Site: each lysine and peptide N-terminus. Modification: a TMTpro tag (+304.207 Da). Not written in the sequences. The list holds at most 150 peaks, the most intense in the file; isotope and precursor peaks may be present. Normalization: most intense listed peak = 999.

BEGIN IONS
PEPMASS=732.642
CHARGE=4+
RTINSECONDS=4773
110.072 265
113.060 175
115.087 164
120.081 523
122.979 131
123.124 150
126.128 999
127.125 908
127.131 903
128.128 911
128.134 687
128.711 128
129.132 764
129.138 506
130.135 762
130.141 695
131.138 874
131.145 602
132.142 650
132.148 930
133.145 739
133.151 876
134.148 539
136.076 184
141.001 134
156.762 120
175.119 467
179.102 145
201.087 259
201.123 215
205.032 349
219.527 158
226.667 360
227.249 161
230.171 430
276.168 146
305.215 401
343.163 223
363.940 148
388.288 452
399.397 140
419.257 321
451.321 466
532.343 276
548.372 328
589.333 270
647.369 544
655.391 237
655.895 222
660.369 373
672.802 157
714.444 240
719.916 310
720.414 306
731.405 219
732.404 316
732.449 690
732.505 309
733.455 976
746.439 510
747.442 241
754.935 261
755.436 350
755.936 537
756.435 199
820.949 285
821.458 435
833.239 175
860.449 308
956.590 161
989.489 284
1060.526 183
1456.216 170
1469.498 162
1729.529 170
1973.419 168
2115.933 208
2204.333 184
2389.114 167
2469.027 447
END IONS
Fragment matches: y1 (175.119), y2 (276.168), y5 (589.333), y6 (660.369), y8 (860.449), y9 (989.489), y10 (1060.526), b1 (419.257), b2 (532.343), b3 (647.369), b4 (746.439), b6 2+ (655.391), b7 2+ (719.916), b8 2+ (755.436), b9 2+ (820.949), int(EAAA) (343.163), intact tag (305.215), reporter ion (126.128), reporter ion (127.125), reporter ion (127.131), reporter ion (128.128), reporter ion (128.134), reporter ion (129.132), reporter ion (129.138), reporter ion (130.135), reporter ion (130.141), reporter ion (131.138), reporter ion (131.145), reporter ion (132.142), reporter ion (132.148), reporter ion (133.145), reporter ion (133.151), reporter ion (134.148), b6 2+ isotope (655.895), b7 2+ isotope (720.414), b4 isotope (747.442), b8 2+ isotope (755.936), b8 2+ 2nd isotope (756.435), b9 2+ isotope (821.458)
Rank 1: NLDVMKEAMVQAEEAAAEITR
ID confidence: 99%
Theoretical neutral mass: 2926.5389 Da
Share of listed intensity explained: 65%
Cleavages seen: 15 of 20
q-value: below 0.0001
Measured neutral mass: 2926.539 Da

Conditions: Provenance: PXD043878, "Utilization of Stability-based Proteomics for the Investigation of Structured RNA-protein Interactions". The sample comes from Homo sapiens. Conditions of this sample: strain: LNCaP; material: nuclear lysate. The protease used was trypsin. Run on Orbitrap Exploris 480, fragmented with HCD.